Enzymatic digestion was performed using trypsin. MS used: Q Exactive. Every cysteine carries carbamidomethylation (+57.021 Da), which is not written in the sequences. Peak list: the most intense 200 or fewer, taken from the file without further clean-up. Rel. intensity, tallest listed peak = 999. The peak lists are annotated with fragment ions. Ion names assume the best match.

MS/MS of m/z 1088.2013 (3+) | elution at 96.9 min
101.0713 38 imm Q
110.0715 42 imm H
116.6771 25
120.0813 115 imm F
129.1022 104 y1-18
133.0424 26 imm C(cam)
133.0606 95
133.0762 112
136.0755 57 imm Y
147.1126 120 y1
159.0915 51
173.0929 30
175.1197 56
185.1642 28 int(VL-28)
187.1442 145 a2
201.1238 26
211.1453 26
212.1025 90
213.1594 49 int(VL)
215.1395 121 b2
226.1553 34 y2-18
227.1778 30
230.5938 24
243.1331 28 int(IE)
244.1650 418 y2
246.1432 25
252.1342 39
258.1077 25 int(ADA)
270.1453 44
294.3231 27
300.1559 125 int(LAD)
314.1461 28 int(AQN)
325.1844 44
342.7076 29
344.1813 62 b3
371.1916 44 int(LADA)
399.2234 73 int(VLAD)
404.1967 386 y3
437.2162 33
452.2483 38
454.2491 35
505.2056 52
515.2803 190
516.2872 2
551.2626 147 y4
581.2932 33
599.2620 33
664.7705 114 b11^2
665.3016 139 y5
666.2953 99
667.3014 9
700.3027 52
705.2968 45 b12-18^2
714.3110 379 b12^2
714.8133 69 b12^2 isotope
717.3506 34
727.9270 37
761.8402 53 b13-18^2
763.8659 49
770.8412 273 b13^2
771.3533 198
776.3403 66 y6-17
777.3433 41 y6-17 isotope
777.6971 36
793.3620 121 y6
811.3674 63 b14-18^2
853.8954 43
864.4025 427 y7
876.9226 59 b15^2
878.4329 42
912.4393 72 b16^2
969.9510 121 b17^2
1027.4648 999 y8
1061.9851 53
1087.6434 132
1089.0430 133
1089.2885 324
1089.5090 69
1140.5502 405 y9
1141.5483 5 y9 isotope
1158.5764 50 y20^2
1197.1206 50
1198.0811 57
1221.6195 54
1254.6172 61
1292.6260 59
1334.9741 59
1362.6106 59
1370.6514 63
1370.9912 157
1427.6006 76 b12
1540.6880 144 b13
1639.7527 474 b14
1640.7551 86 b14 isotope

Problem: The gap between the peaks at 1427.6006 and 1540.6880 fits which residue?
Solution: That is a gap of 113.0874, so it matches leucine or isoleucine (L/I) (residue mass 113.0841).

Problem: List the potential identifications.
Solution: TIEVQCTDHEDVLVLADALLYAQNFCPK
Probability: 99%